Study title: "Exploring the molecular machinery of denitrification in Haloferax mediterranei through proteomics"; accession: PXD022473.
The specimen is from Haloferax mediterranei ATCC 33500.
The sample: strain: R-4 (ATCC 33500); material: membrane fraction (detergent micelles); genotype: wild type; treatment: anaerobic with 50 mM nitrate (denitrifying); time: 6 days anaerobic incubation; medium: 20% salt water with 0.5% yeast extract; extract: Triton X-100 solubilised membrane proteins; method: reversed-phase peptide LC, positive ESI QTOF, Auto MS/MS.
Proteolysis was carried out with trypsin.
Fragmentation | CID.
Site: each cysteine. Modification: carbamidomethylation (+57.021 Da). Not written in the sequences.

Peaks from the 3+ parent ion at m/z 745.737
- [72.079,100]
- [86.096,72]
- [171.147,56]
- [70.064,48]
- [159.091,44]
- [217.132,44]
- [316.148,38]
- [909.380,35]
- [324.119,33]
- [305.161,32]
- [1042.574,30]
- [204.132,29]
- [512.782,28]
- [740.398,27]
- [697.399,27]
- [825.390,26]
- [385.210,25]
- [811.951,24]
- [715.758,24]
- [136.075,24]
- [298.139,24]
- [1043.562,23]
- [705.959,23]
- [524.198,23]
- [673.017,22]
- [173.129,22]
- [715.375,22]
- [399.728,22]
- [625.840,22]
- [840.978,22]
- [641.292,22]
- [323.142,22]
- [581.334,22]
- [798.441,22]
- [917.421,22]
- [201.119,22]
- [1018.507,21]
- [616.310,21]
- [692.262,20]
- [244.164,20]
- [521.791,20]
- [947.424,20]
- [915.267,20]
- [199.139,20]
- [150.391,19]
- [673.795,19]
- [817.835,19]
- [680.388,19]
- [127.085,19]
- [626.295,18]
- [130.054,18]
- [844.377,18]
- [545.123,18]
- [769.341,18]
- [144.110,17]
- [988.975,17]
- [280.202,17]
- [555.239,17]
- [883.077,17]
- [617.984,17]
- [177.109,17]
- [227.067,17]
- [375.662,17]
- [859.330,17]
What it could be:
#1 SLDPEAPVIGVDPFTPPLWGK 35%
#2 something else 65%
Neutral mass: 2234.189 Da
Identified fragments:
- [72.079,100] = imm V
- [86.096,72] = imm L/I
- [171.147,56] = ?
- [70.064,48] = imm P
- [159.091,44] = imm W
- [217.132,44] = ?
- [316.148,38] = b3
- [909.380,35] = ?
- [324.119,33] = ?
- [305.161,32] = ?
- [1042.574,30] = y9
- [204.132,29] = y2
- [512.782,28] = y9-H2O^2
- [740.398,27] = ?
- [697.399,27] = y6
- [825.390,26] = ?
- [385.210,25] = ?
- [811.951,24] = y15^2
- [715.758,24] = ?
- [136.075,24] = ?
- [298.139,24] = b3-H2O
- [1043.562,23] = ?
- [705.959,23] = ?
- [524.198,23] = ?
- [673.017,22] = ?
- [173.129,22] = a2
- [715.375,22] = ?
- [399.728,22] = y7^2
- [625.840,22] = ?
- [840.978,22] = ?
- [641.292,22] = ?
- [323.142,22] = ?
- [581.334,22] = ?
- [798.441,22] = y7
- [917.421,22] = ?
- [201.119,22] = b2
- [1018.507,21] = ?
- [616.310,21] = ?
- [692.262,20] = ?
- [244.164,20] = ?
- [521.791,20] = y9^2
- [947.424,20] = ?
- [915.267,20] = ?
- [199.139,20] = ?
- [150.391,19] = ?
- [673.795,19] = ?
- [817.835,19] = ?
- [680.388,19] = y6-NH3
- [127.085,19] = ?
- [626.295,18] = ?
- [130.054,18] = ?
- [844.377,18] = ?
- [545.123,18] = ?
- [769.341,18] = ?
- [144.110,17] = ?
- [988.975,17] = ?
- [280.202,17] = ?
- [555.239,17] = ?
- [883.077,17] = ?
- [617.984,17] = ?
- [177.109,17] = ?
- [227.067,17] = ?
- [375.662,17] = ?
- [859.330,17] = ?